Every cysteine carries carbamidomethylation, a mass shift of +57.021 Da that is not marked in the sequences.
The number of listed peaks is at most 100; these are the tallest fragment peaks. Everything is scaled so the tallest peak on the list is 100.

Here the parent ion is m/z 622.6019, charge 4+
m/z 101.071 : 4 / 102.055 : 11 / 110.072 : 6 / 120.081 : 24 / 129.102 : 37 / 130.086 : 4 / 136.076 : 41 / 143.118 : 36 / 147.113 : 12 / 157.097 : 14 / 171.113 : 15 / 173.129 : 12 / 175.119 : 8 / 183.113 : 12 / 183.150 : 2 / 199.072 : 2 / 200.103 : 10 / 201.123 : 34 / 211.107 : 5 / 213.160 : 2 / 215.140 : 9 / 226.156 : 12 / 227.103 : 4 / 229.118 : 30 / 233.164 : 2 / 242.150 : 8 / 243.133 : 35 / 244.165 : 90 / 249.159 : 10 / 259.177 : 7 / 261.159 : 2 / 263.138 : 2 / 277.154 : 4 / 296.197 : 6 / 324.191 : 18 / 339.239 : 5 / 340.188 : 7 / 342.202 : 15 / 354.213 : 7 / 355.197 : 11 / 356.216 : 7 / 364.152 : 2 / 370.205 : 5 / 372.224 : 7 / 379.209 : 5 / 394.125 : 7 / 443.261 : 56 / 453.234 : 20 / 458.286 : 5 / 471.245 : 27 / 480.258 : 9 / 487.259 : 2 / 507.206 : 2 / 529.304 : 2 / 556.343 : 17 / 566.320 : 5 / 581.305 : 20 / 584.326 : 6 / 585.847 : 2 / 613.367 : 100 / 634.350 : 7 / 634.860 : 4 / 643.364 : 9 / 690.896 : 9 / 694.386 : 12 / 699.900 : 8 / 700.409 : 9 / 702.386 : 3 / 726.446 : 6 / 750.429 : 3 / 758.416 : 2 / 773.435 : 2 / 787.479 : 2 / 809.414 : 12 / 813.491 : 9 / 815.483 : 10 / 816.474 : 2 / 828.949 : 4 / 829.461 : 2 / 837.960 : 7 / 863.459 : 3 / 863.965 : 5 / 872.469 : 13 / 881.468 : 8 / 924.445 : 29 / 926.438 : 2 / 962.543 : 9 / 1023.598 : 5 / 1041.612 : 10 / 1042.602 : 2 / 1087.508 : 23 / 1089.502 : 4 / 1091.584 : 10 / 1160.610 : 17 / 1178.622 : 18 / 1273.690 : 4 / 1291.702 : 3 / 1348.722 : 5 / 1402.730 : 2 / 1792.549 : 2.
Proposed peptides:
  EVIELPIKHPELFESLGIAQPK	0.99
Modified residues: none; Formula: C116H187N27O33; Calculated monoisotopic mass: 2486.3785 Da; Precursor error: +0.0 ppm; Intensity explained: 68%; Measured neutral mass: 2486.378 Da; Order not shown by the fragments: E1-V2, P6-E11
Marked peaks:
147.113	y1
244.165	y2
372.224	y3
443.261	y4
556.343	y5
613.367	y6
726.446	y7
813.491	y8
229.118	b2
342.202	b3
471.245	b4
584.326	b5
643.364	b11²⁺
699.900	b12²⁺
773.435	b13²⁺
837.960	b14²⁺
881.468	b15²⁺
129.102	y1-H2O
130.086	y1-NH3
226.156	y2-H2O
354.213	y3-H2O
355.197	y3-NH3
211.107	b2-H2O
324.191	b3-H2O
453.234	b4-H2O
566.320	b5-H2O
1041.612	b9-H2O
1042.602	b9-NH3
634.350	b11-H2O²⁺
690.896	b12-H2O²⁺
828.949	b14-H2O²⁺
872.469	b15-H2O²⁺
102.055	a1
201.123	a2
143.118	internal LG-CO
171.113	internal LG
200.103	internal AQ
213.160	internal VI
215.140	internal IE-CO
227.103	internal PE
233.164	internal LF-CO
242.150	internal GIA
243.133	internal IE
261.159	internal LF
339.239	internal PIK
340.188	internal ELP
356.216	internal IEL
364.152	internal FES
370.205	internal GIAQ
101.071	Q immonium
110.072	H immonium
120.081	F immonium

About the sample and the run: Digested with trypsin. Instrument: Q Exactive.